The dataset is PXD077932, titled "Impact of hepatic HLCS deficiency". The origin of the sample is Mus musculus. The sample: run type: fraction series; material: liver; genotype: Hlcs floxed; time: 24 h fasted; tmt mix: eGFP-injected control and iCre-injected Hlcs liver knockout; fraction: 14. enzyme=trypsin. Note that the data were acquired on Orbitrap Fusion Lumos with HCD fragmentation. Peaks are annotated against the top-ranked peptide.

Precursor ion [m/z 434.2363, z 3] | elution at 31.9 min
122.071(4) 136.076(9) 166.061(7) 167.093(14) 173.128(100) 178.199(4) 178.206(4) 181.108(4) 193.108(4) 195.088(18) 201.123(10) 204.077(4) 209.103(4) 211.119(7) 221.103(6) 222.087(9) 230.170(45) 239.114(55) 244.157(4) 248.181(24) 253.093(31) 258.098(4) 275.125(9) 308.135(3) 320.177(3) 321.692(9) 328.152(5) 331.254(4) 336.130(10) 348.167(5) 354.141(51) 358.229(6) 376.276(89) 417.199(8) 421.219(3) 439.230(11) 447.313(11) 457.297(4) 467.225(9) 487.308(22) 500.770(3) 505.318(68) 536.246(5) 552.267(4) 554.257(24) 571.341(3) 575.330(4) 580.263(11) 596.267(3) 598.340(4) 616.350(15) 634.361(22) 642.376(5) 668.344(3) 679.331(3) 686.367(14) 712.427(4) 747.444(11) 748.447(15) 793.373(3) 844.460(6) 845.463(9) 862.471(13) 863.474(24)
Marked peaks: {"173.128": "a2", "201.123": "b2", "211.119": "internal TH-CO", "221.103": "internal TH-H2O", "230.170": "intact tag", "239.114": "internal TH", "244.157": "y2-H2O(2+)", "253.093": "internal HD", "336.130": "internal THD-H2O", "354.141": "internal THD", "376.276": "y1", "421.219": "b4-H2O", "439.230": "b4", "467.225": "internal ITHD", "487.308": "y2-H2O", "505.318": "y2", "536.246": "b5-H2O", "554.257": "b5", "616.350": "y3-H2O", "634.361": "y3", "747.444": "y4", "844.460": "y5-H2O", "862.471": "y5"}
Peptide: SITHDIEEK(+229.16)
Match probability: 99%
Share of listed intensity explained: 68%
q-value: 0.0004
Protein's organism: Mus musculus
Precursor neutral mass: 1299.687 Da